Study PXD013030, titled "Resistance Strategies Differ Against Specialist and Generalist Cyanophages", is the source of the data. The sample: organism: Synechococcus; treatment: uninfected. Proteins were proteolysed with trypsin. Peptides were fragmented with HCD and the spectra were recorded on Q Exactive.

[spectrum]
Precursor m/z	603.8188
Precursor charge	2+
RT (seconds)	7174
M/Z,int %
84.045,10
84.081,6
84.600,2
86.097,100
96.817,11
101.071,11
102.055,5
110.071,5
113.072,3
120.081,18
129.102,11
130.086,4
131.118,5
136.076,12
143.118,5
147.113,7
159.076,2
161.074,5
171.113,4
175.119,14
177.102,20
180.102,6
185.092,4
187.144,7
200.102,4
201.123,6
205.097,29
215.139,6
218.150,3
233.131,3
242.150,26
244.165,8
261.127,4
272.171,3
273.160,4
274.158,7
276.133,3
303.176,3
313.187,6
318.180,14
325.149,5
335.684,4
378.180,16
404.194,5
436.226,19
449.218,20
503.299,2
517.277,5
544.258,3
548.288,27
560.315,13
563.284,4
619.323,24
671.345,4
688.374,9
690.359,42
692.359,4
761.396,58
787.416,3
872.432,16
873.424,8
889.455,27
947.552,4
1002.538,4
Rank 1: GFIQAAAVAC[Carbamidomethyl]AK (almost certain)
Calculated mass: 1205.6227 Da
Precursor error: +0.3 ppm
Explained intensity: 71%
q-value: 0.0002
Order not fixed by the main ion series: G1-F2
Fragment matches: immonium Q-NH3 84.045; immonium K-NH3 84.081; immonium L/I 86.097; immonium Q 101.071; immonium F 120.081; y1-H2O 129.102; y1-NH3 130.086; AV-CO internal 143.118; y1 147.113; AV internal 171.113; a2 177.102; QA internal 200.102; y2-NH3 201.123; b2 205.097; y2 218.150; IQ internal 242.150; IQA internal 313.187; b3 318.180; y3 378.180; y4 449.218; b5 517.277; y5 548.288; y6 619.323; y7 690.359; y8 761.396; y9-NH3 872.432; y9 889.455; y10 1002.538